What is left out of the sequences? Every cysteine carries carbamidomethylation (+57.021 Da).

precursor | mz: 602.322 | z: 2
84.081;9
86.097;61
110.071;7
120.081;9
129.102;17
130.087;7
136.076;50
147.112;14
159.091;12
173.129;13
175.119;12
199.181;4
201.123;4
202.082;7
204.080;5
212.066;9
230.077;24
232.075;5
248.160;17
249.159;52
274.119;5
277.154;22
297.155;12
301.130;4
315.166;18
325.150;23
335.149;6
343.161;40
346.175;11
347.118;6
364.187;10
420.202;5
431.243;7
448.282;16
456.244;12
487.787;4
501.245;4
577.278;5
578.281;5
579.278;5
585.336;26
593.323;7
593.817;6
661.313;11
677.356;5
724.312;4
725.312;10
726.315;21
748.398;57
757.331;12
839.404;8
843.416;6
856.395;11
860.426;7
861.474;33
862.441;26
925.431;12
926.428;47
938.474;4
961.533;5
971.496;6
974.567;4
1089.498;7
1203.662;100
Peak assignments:
84.081: imm K-NH3
86.097: imm L/I
110.071: imm H
129.102: y1-H2O
130.087: y1-NH3
136.076: imm Y
147.112: y1
173.129: int SL-CO
201.123: int SL
202.082: a2
212.066: b2-H2O
230.077: b2
248.160: y2
249.159: int IY-CO
277.154: int IY
301.130: int YH
315.166: a3
325.150: b3-H2O
343.161: b3
431.243: y7++
456.244: b4
487.787: y8++
501.245: int IYHS
585.336: y5
748.398: y6
861.474: y7
938.474: b8-H2O
974.567: y8
Suggested sequence: [Formyl]-NSLIYHSITK, probability 0.70 or NS[Formyl]LIYHSITK, probability 0.15

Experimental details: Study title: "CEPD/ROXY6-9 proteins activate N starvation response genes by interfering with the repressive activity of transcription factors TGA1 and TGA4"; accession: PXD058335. Species of origin: Arabidopsis thaliana. Proximity labeling (TurboID) was used to identify proteins near the glutaredoxin-like protein ROXY9/CEPD in Arabidopsis roots, to understand how CEPDs activate nitrogen starvation response genes through TGA1/TGA4 transcription factors. Roots from UBQ10:HA2-TurboID-ROXY9 lines (cepd quadruple mutant background) and a UBQ10:HA2-TurboID control line, grown under full-nutrition or full-to-low nitrogen transfer regimes, were biotin-labeled in 4 independent experiments. Sample conditions: strain: Col-0; material: root; treatment: biotin 150 µM, 1 h; extract: streptavidin pull-down of biotinylated proteins. Digestion: trypsin. The peptides were measured on Q Exactive HF. Note that fragments of known charge are reported as if singly charged.